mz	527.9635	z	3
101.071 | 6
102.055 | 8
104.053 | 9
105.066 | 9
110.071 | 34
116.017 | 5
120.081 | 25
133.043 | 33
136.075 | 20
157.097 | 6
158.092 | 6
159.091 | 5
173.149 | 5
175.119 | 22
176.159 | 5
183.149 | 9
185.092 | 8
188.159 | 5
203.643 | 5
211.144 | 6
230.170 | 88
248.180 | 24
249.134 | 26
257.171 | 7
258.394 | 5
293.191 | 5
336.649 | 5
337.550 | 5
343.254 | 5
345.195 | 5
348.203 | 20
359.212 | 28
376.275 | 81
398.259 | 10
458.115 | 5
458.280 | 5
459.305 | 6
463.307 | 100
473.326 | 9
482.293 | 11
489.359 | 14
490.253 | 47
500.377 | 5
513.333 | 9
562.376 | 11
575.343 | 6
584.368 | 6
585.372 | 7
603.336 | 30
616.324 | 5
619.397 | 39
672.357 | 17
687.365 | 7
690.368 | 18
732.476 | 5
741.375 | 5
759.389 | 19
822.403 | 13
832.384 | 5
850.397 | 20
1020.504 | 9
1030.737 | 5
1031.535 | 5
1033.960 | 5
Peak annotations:
m/z 102.055: imm E
m/z 104.053: imm M
m/z 133.043: imm C(cam)
m/z 157.097: int. GV
m/z 230.170: tag ion
m/z 359.212: b1
m/z 376.275: y1
m/z 463.307: y2
m/z 490.253: b2
m/z 562.376: y3
m/z 575.343: a3
m/z 603.336: b3
m/z 619.397: y4
m/z 672.357: b4-H2O
m/z 690.368: b4
m/z 732.476: y5
m/z 822.403: a5
m/z 832.384: b5-H2O
m/z 850.397: b5
m/z 1020.504: b7
Putative peptide: (tmt)-EMISC(cam)LGVSK(tmt) (confident, 99%)
Modified residues: a TMT 6/10/11-plex tag on the N-terminus, carbamidomethylation on C5 and a TMT 6/10/11-plex tag on K10
Precursor error: +0.9 ppm
Matched intensity: 58%
Cleavages seen: 9 of 9
From protein: DNA repair protein RAD50 (Rad50, P70388)
Residues: 139-148
Stretches of unproven order: none

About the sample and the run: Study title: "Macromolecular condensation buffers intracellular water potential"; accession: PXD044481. Sample species: Mus musculus. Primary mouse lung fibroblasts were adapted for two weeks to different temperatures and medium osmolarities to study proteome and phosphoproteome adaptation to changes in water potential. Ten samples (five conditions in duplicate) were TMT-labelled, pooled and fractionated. The sample: material: primary lung fibroblasts; tmt channels: control, hypoosmotic, hyperosmotic, low temperature, high temperature (duplicates) mixed in one run. The proteins underwent trypsin digestion. The mass spectrometer used was Q Exactive, with HCD as the fragmentation method.